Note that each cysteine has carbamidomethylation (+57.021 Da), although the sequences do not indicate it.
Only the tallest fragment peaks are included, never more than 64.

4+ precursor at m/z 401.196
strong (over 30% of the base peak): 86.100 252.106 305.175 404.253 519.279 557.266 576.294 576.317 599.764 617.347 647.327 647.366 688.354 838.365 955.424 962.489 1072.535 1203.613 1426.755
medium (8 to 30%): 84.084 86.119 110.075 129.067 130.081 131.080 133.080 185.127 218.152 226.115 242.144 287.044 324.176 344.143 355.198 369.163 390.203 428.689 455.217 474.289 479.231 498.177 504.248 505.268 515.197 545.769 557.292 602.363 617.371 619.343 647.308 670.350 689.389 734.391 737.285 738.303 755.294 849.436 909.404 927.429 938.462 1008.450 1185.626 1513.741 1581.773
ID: HNMDKETVAGDVSAK, 99%
Calculated mass: 1600.7515 Da | Observed mass: 1600.755 Da | Stretches of unproven order: H1-N2, M3-D4, K5-E6, A14-K15
Fragment annotation:
a1: 110.075
y2: 218.152
b2: 252.106
y3: 305.175
y7^2: 324.176
b6-H2O^2: 369.163
y4: 404.253
b7^2: 428.689
b4: 498.177
y5: 519.279
y6: 576.294
b11^2: 599.764
y7: 647.327
b6-H2O: 737.285
b6-NH3: 738.303
b6: 755.294
b7-H2O: 838.365
a8: 927.429
b8: 955.424
b9-H2O: 1008.450

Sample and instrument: Experimental condition: organism: Helicobacter pylori. The proteins had been digested by trypsin.